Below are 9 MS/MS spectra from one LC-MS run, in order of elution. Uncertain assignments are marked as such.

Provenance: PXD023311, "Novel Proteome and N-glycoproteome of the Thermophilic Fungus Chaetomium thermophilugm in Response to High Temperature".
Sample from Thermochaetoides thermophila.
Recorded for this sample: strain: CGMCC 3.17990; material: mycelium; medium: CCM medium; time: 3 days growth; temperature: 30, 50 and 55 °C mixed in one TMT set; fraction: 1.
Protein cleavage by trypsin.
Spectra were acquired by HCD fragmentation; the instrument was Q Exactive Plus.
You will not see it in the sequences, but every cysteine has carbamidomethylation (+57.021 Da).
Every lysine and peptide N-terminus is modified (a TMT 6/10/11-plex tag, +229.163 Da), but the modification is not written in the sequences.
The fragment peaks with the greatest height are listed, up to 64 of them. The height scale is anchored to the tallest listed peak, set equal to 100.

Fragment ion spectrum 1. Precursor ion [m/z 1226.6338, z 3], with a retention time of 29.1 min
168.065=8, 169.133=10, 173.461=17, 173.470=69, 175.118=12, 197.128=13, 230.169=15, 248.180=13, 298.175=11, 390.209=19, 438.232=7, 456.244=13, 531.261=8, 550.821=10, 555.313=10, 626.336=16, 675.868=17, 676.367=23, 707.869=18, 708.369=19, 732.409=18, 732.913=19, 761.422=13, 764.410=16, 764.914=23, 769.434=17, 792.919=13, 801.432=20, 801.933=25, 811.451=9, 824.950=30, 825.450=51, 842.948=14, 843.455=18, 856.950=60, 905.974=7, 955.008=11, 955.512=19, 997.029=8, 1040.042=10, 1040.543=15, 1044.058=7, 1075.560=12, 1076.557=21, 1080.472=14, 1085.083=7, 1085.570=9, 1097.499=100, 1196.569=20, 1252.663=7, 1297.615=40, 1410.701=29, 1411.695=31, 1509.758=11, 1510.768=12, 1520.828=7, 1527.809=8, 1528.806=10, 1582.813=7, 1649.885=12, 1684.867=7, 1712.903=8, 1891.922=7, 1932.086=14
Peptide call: M[+15.9949]KETAESYLGQPVTSAVITVPAYFNDSQR selected as M+1
Match confidence: fairly high, 90%
Other possibilities: -
Order not fixed by the main ion series: M1-S7, P12-V13, T14-A16, P21-D26, S27-Q28
Ions assigned:
mz,ion
175.118,y1
390.209,y3
1097.499,y9
1196.569,y10
1297.615,y11
1410.701,y12
1509.758,y13
626.336,b7++
707.869,b8++
1527.809,b9
764.410,b9++
792.919,b10++
1712.903,b11
856.950,b11++
955.008,b13++
1080.472,y9-NH3
1520.828,b10-CH4SO
997.029,b14-NH3++
1040.042,b15-H2O++
1040.543,b15-NH3++
169.133,PV-CO internal
197.128,PV internal
298.175,PVT internal
456.244,PVTSA internal
555.313,PVTSAV internal
230.169,whole tag
708.369,b8++ 13C
764.914,b9++ 13C
955.512,b13++ 13C
1411.695,y12 13C
1510.768,y13 13C
1528.806,b9 13C

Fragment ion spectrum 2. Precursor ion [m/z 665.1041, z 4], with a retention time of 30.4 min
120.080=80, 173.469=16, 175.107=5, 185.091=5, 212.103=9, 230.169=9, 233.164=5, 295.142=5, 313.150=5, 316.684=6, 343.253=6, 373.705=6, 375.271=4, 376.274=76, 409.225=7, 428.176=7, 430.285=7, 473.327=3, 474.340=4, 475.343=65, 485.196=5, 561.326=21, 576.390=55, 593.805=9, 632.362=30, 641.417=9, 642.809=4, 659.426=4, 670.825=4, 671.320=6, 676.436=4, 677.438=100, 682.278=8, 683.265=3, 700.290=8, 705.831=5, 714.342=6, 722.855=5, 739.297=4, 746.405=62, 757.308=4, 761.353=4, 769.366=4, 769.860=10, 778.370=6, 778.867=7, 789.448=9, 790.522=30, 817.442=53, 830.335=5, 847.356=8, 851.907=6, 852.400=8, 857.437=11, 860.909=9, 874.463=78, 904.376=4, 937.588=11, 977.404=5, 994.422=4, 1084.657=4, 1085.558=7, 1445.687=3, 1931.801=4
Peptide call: LSMANAGPNTN[+0.9840]GSQFFITTVK
Match confidence: fairly high, 85%
Other possibilities: -
Error: -2.4 ppm | Order not fixed by the main ion series: P8-N9, T10-S13
Ions assigned:
mz,ion
376.274,y1
475.343,y2
576.390,y3
677.438,y4
790.522,y5
937.588,y6
1084.657,y7
343.253,b1
430.285,b2
561.326,b3
632.362,b4
746.405,b5
817.442,b6
874.463,b7
1085.558,b9
1445.687,b13
659.426,y4-H2O
857.437,b7-NH3
789.448,a6
212.103,PN internal
295.142,FF internal
313.150,PNT internal
428.176,PNTN[+0.9840] internal
485.196,PNTN[+0.9840]G internal
120.080,immonium F
230.169,whole tag

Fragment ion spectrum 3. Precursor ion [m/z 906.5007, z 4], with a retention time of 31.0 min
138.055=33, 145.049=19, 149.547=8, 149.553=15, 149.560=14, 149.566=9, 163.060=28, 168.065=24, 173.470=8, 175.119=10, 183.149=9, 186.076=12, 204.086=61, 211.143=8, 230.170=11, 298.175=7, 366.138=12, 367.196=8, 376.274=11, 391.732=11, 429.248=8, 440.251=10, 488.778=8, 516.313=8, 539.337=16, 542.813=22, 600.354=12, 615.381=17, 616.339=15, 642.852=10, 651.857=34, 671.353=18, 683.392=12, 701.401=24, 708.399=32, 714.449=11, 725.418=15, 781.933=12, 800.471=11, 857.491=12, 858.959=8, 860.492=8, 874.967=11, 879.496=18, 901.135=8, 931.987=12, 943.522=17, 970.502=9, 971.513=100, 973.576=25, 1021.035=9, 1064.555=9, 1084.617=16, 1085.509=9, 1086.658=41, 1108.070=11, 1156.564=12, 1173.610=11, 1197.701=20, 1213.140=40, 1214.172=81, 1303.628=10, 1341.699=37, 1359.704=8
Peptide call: N[+0.9840]AALTVGNILPLSSVPEGTVVSNVEEKPGDR selected as M+1
Match confidence: low, 50%
Other possibilities: -
Ions assigned:
mz,ion
175.119,y1
1359.704,y10
971.513,y16++
1021.035,y17++
1064.555,y18++
1108.070,y19++
1213.140,y21++
600.354,b4
701.401,b5
800.471,b6
857.491,b7
1084.617,b9
1197.701,b10
1341.699,y10-H2O
671.353,y10-H2O++
683.392,b5-H2O
298.175,PLS internal
230.170,whole tag

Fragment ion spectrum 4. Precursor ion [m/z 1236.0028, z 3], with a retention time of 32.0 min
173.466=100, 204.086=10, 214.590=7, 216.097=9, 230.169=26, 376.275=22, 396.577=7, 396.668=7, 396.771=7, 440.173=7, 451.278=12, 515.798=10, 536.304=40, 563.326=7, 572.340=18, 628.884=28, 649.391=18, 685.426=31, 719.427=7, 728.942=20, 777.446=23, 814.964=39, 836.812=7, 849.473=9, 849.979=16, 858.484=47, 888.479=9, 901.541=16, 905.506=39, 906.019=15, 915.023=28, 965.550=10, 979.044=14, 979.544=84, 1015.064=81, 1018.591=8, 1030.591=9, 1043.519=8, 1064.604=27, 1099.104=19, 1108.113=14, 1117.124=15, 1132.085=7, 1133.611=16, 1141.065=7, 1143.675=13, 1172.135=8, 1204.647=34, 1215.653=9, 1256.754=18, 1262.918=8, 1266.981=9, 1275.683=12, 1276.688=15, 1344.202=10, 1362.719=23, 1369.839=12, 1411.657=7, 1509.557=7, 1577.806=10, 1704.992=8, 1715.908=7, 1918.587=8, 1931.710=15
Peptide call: AQKDELILSGN[+0.9840]SLEAVSQSAADIQQICK selected as M+1
Match confidence: fairly high, 90%
Other possibilities: -
Order not fixed by the main ion series: A1-D4, G10-N11
Ions assigned:
mz,ion
376.275,y1
536.304,y2
649.391,y3
777.446,y4
905.506,y5
1018.591,y6
1133.611,y7
1204.647,y8
1275.683,y9
1362.719,y10
1577.806,y12
901.541,b4
451.278,b4++
1030.591,b5
515.798,b5++
1143.675,b6
572.340,b6++
1256.754,b7
628.884,b7++
1369.839,b8
685.426,b8++
728.942,b9++
814.964,b11++
858.484,b12++
915.023,b13++
979.544,b14++
1015.064,b15++
1064.604,b16++
1108.113,b17++
1172.135,b18++
1215.653,b19++
1344.202,b22++
888.479,y5-NH3
849.473,b12-H2O++
906.019,b13-H2O++
1099.104,b17-H2O++
216.097,SQ internal
230.169,whole tag
849.979,b12-H2O++ 13C
1276.688,y9 13C

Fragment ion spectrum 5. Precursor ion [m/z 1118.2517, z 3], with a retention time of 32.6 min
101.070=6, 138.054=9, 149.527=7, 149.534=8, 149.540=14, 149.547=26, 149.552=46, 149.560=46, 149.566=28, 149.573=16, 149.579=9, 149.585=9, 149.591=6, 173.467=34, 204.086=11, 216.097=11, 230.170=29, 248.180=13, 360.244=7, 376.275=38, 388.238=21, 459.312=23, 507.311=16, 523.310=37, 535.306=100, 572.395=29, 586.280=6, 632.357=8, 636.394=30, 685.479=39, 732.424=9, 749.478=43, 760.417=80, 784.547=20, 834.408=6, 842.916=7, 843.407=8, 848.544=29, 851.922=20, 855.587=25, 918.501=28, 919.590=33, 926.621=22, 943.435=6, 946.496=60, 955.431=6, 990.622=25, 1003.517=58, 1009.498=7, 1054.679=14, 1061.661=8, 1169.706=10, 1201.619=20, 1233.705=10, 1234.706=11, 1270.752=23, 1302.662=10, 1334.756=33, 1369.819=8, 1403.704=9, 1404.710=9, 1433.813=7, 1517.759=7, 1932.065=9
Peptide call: SAFPQWGPTTTGGNASQVTDGAAAVLLM[+15.9949]K selected as M+2
Match confidence: fairly high, 95%
Other possibilities: -
Order not fixed by the main ion series: S1-A2, P8-T9, N14-Q17, D20-G21
Ions assigned:
mz,ion
376.275,y1
523.310,y2
636.394,y3
749.478,y4
848.544,y5
919.590,y6
990.622,y7
1061.661,y8
1233.705,y10
1334.756,y11
1433.813,y12
388.238,b2
535.306,b3
632.357,b4
760.417,b5
946.496,b6
1003.517,b7
1201.619,b9
1302.662,b10
1403.704,b11
1517.759,b13
459.312,y2-CH4SO
572.395,y3-CH4SO
685.479,y4-CH4SO
784.547,y5-CH4SO
855.587,y6-CH4SO
926.621,y7-CH4SO
1054.679,y9-CH4SO
1169.706,y10-CH4SO
1270.752,y11-CH4SO
1369.819,y12-CH4SO
360.244,a2
507.311,a3
732.424,a5
918.501,a6
216.097,SQ internal
101.070,immonium Q
230.170,whole tag
1234.706,y10 13C
1404.710,b11 13C

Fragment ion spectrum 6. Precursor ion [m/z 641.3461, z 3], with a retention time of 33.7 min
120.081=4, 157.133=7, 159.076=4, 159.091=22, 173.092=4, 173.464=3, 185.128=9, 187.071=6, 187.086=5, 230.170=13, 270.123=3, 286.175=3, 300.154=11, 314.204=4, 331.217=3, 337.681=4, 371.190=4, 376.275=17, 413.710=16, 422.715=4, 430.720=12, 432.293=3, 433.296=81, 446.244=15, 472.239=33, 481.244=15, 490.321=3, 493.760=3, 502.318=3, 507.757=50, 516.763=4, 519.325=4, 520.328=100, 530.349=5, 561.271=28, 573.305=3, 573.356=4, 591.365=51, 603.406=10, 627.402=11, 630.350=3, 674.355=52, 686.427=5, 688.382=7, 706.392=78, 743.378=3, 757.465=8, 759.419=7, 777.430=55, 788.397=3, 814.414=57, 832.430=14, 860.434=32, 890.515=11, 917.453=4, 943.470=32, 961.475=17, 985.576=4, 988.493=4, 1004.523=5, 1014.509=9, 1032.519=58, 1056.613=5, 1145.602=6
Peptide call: TN[+0.9840]DLWTALADASGK
Match confidence: high, 99%
Other possibilities: -
Error: -1.8 ppm | Order not fixed by the main ion series: none
Ions assigned:
mz,ion
376.275,y1
433.296,y2
520.328,y3
591.365,y4
706.392,y5
777.430,y6
890.515,y7
331.217,b1
446.244,b2
561.271,b3
674.355,b4
860.434,b5
961.475,b6
1032.519,b7
1145.602,b8
502.318,y3-H2O
573.356,y4-H2O
688.382,y5-H2O
759.419,y6-H2O
943.470,b6-H2O
1014.509,b7-H2O
1004.523,a7
157.133,AL-CO internal
159.076,AS internal
173.092,TA internal
185.128,AL internal
187.071,AD internal
286.175,TAL internal
300.154,LAD internal
371.190,ALAD internal
159.091,immonium W
230.170,whole tag

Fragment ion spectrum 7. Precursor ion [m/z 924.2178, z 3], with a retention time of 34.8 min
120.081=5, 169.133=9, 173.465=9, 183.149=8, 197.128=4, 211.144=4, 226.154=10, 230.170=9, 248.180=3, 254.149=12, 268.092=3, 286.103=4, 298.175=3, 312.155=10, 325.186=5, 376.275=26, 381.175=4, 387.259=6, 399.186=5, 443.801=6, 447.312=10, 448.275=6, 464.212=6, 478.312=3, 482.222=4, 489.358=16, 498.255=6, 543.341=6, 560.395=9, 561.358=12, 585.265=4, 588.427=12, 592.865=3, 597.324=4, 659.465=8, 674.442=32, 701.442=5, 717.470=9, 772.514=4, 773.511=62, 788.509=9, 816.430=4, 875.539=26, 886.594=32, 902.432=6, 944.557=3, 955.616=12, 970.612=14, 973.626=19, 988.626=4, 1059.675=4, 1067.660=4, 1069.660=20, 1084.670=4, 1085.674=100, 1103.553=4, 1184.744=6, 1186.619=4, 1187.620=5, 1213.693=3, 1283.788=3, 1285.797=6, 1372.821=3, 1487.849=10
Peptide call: AFILVISNPVN[+0.9840]STVPISAEVLK
Match confidence: medium, 80%
Other possibilities: AFILVISNPVNSTVPISAEVLK selected as M+1 - very low, 10%
The 1 Da shift has two readings: isotope or deamidation.
Ions assigned under the best match:
mz,ion
376.275,y1
489.358,y2
588.427,y3
717.470,y4
788.509,y5
875.539,y6
988.626,y7
1085.674,y8
543.341,y8++
1285.797,y10
1372.821,y11
1487.849,y12
448.275,b2
561.358,b3
674.442,b4
773.511,b5
886.594,b6
973.626,b7
1283.788,b10
970.612,y7-H2O
1067.660,y8-H2O
955.616,b7-H2O
1069.660,b8-H2O
169.133,PV-CO internal
183.149,PI-CO internal
197.128,PV internal
211.144,PI internal
298.175,TVP internal
312.155,PVN[+0.9840] internal
399.186,PVN[+0.9840]S internal
498.255,PISAE internal
597.324,PISAEV internal
120.081,immonium F
230.170,whole tag

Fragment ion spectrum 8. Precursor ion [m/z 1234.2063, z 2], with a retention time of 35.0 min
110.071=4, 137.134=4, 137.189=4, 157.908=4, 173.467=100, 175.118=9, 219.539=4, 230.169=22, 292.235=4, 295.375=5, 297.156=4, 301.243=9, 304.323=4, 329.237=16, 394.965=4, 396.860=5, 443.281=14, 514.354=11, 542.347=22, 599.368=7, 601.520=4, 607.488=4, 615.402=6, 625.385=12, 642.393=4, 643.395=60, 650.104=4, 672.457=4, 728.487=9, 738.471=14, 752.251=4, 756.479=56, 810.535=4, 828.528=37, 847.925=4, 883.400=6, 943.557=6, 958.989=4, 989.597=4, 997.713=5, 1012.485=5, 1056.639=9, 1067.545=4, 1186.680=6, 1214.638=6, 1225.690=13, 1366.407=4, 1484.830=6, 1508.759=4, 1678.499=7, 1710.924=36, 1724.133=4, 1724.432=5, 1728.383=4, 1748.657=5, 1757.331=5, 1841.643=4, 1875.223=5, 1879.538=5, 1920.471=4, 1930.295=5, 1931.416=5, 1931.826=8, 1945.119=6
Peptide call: VNVTIPEAVEEIDIGGVTLIR selected as M+1
Match confidence: high, 99%
Other possibilities: -
Order not fixed by the main ion series: P6-E7, A8-E11, I14-I20
Ions assigned:
mz,ion
175.118,y1
828.528,y8
943.557,y9
1056.639,y10
1484.830,y14
1710.924,y16
329.237,b1
443.281,b2
542.347,b3
643.395,b4
756.479,b5
625.385,b4-H2O
738.471,b5-H2O
301.243,a1
514.354,a3
615.402,a4
728.487,a5
230.169,whole tag

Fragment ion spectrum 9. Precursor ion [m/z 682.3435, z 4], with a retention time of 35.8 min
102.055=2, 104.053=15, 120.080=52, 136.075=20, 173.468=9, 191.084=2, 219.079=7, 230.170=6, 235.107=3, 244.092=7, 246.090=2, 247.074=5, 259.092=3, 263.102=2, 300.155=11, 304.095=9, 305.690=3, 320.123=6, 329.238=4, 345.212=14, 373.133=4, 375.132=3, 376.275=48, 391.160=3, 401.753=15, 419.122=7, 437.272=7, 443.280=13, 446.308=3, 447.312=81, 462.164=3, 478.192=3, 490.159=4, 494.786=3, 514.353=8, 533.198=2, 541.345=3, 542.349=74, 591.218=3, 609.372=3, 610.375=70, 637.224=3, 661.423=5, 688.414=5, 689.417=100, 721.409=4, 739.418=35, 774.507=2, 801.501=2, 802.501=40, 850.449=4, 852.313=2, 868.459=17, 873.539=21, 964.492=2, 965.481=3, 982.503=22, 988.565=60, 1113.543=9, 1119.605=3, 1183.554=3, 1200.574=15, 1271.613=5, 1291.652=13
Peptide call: VNVFLADM[+15.9949]GDFASMNEEYAK selected as M+1
Match confidence: fairly high, 85%
Other possibilities: -
Order not fixed by the main ion series: M8-F11
Ions assigned:
mz,ion
376.275,y1
447.312,y2
610.375,y3
305.690,y3++
739.418,y4
868.459,y5
982.503,y6
1113.543,y7
1200.574,y8
1271.613,y9
329.238,b1
443.280,b2
542.349,b3
689.417,b4
802.501,b5
873.539,b6
988.565,b7
721.409,y4-H2O
850.449,y5-H2O
964.492,y6-H2O
965.481,y6-NH3
1183.554,y8-NH3
514.353,a3
661.423,a4
774.507,a5
191.084,SM-CO internal
219.079,SM internal
235.107,YA internal
244.092,NE internal
246.090,MN internal
259.092,EE internal
263.102,DF internal
300.155,LAD internal
320.123,GDF internal
373.133,NEE internal
375.132,MNE internal
391.160,GDFA internal
462.164,SMNE internal
102.055,immonium E
104.053,immonium M
120.080,immonium F
136.075,immonium Y
230.170,whole tag